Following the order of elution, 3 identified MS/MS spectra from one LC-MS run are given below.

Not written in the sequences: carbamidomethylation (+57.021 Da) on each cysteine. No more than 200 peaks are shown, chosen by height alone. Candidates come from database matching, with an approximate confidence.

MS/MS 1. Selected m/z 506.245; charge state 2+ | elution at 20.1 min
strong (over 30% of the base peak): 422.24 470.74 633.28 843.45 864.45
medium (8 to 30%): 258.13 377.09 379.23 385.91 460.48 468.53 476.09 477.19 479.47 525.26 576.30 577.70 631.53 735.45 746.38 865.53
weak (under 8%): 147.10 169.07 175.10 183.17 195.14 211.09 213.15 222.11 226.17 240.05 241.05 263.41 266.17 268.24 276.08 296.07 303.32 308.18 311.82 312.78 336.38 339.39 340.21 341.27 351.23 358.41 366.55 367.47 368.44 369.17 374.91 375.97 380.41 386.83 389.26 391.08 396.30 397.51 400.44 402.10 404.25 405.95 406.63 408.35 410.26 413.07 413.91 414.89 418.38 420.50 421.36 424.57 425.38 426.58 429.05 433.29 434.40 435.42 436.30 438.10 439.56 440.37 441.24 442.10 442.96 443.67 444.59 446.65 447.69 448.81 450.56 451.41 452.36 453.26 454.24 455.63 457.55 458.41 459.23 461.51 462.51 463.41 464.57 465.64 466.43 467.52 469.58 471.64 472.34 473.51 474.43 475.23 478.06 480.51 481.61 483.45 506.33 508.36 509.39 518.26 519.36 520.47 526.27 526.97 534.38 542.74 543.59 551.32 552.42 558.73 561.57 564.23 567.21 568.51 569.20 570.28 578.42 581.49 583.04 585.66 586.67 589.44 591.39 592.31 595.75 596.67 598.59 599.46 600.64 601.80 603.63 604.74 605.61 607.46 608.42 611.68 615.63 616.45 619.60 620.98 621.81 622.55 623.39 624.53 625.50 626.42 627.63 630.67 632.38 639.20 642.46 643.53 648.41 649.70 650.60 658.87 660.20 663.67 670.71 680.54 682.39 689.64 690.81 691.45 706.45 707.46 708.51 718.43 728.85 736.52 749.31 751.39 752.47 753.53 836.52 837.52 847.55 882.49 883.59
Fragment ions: 266.17 b3; 379.23 b4; 380.41 b4 isotope; 404.25 y3; 422.24 y8++; 436.30 b5; 470.74 y9++; 576.30 y5; 633.28 y6; 746.38 y7; 843.45 y8
Putative peptide: APPLGGDNDR [almost certain]
Calculated mass: 1010.4781 Da
Explained intensity: 30%
Backbone bonds with an ion: 6 of 9
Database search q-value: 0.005

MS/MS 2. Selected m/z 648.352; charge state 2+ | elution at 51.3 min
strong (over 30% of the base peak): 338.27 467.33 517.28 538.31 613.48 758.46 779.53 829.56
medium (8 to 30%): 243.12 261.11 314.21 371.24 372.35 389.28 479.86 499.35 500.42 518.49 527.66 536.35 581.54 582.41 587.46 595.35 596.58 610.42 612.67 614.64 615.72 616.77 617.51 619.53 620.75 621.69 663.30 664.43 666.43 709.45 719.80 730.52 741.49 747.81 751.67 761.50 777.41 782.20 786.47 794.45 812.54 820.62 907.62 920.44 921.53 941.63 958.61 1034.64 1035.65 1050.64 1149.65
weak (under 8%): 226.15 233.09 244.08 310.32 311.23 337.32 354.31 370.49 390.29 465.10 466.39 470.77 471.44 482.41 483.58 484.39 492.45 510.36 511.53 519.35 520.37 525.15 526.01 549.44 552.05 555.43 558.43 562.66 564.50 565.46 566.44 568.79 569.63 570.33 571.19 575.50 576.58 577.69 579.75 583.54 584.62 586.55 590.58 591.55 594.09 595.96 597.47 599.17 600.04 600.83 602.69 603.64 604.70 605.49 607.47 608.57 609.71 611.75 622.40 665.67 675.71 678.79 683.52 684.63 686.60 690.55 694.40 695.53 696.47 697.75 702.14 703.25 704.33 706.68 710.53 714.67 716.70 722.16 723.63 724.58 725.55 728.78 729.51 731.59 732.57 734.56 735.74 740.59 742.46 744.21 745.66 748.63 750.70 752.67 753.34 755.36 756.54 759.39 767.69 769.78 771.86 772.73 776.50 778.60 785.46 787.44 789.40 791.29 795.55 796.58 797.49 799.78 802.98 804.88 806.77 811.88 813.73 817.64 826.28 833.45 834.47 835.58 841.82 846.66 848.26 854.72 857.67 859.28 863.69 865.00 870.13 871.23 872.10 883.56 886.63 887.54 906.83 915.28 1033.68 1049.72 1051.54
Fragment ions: 243.12 y2-H2O; 261.11 y2; 338.27 b3; 371.24 y3-H2O; 389.28 y3; 390.29 y3 isotope; 467.33 b4; 479.86 y8++; 499.35 y4-H2O; 517.28 y4; 520.37 b5-H2O; 536.35 y9++; 538.31 b5; 666.43 b6; 741.49 y6-NH3; 742.46 y6-NH3 isotope; 758.46 y6; 759.39 y6 isotope; 761.50 b7-H2O; 779.53 b7; 829.56 y7; 907.62 b8; 958.61 y8; 1149.65 b10
Putative peptide: [Gln->pyro-Glu]-QLLEAQLQQNK [almost certain]
Calculated mass: 1294.6881 Da
Explained intensity: 36%
Backbone bonds with an ion: 9 of 10
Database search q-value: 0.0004

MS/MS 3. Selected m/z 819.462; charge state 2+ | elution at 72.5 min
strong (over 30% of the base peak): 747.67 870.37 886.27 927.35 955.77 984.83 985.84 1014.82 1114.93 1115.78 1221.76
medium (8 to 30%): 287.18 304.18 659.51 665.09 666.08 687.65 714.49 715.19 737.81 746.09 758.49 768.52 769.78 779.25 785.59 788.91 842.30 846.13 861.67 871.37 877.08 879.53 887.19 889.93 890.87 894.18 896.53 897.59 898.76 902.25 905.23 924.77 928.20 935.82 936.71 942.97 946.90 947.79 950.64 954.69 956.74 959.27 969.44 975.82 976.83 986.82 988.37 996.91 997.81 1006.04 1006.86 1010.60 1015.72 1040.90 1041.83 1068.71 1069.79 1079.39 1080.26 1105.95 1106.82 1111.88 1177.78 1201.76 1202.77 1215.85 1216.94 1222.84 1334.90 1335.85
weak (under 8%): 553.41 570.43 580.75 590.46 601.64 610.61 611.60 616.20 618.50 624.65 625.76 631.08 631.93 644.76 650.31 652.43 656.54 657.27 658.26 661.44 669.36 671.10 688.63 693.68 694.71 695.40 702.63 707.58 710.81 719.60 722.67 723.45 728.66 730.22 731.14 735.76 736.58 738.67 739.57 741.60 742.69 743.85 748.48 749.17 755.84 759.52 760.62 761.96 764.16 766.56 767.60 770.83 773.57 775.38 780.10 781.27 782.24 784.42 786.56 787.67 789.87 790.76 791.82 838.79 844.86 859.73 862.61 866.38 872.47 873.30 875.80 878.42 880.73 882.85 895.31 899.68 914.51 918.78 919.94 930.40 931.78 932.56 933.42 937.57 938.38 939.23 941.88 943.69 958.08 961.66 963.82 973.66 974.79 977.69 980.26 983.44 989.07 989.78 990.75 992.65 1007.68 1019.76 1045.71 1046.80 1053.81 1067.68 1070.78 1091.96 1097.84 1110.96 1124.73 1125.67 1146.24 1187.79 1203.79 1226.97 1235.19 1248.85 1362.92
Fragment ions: 287.18 b2-NH3; 304.18 b2; 570.43 y4; 656.54 a6; 669.36 y5; 741.60 b7; 746.09 y13++; 768.52 y6; 870.37 b8; 871.37 b8 isotope; 879.53 y7-H2O; 880.73 y7-H2O isotope; 897.59 y7; 954.69 y8; 969.44 b9; 1067.68 y9; 1068.71 b10; 1069.79 b10 isotope; 1124.73 y10; 1125.67 y10 isotope; 1215.85 b11; 1216.94 b11 isotope; 1221.76 y11; 1222.84 y11 isotope; 1334.90 y12; 1335.85 y12 isotope; 1362.92 b12
Putative peptide: FRLPGLGEVVFFTR [almost certain]
Calculated mass: 1636.9089 Da
Explained intensity: 16%
Backbone bonds with an ion: 12 of 13
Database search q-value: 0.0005

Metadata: This sample is of Rattus norvegicus origin. The study characterises AMPA receptor complexes containing the auxiliary subunit GSG1L in rat brain. GSG1L-containing complexes were affinity purified from solubilized brain membranes of wild-type rats with three anti-GSG1L antibodies, with GSG1L knockout brain as negative control, and co-purified proteins were quantified by LC-MS/MS. The peptides result from digestion with trypsin. Acquisition instrument: LTQ Orbitrap Elite. The fragment scans are low resolution (about ±0.5 m/z).